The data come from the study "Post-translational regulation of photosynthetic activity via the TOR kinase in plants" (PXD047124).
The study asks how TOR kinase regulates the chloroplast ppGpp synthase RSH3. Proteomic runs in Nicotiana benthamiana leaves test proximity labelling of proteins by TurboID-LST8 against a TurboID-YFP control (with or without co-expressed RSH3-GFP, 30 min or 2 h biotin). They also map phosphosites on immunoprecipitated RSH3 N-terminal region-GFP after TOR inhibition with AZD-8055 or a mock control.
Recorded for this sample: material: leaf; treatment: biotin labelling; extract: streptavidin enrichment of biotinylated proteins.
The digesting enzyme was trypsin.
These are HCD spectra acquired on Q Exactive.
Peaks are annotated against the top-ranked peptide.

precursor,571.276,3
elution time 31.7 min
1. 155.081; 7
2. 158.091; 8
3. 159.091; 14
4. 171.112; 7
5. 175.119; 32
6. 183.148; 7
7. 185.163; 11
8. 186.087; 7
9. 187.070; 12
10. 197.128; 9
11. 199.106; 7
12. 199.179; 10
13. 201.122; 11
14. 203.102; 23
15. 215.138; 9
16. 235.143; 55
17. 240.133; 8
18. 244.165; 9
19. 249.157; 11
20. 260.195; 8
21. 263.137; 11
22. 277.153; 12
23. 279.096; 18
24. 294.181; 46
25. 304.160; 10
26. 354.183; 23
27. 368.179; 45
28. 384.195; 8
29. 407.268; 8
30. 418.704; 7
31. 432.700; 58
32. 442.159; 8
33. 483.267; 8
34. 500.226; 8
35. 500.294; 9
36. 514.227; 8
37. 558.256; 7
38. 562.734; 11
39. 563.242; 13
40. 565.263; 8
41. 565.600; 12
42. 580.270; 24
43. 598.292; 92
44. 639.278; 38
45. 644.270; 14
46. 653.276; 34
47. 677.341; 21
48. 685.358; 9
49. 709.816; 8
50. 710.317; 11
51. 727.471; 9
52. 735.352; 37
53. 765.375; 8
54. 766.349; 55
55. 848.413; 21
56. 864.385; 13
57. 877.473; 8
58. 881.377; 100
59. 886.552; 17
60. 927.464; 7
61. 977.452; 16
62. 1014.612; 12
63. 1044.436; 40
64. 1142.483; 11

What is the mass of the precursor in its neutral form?
1710.806 Da; that is (m/z − 1.00728) times 3.

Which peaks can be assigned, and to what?
277.153 [y_2-NH3] | 279.096 [internal YD] | 294.181 [y_2] | 368.179 [b_6++] | 384.195 [b_3] | 407.268 [y_3] | 432.700 [b_7++] | 442.159 [internal YDY] | 483.267 [b_4] | 514.227 [b_8++] | 562.734 [b_9-H2O++] | 565.263 [parent-H2O+++] | 565.600 [parent-NH3+++] | 598.292 [b_5] | 644.270 [b_10-H2O++] | 653.276 [b_10++] | 685.358 [y_5] | 709.816 [b_11++] | 710.317 [b_11++ isotope] | 735.352 [b_6] | 848.413 [y_6] | 864.385 [b_7] | 977.452 [y_7] | 1142.483 [b_9]

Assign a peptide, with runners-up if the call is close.
(+42.01)-ANRVDHEYDYLFK
Estimated confidence: very strong, 99%
Probable co-eluting peptide: VYDWFEER (2+), giving 175.119 [y_1] | 263.137 [b_2] | 304.160 [y_2] | 580.270 [y_4] | 766.349 [y_5] | 881.377 [y_6] | 1044.436 [y_7]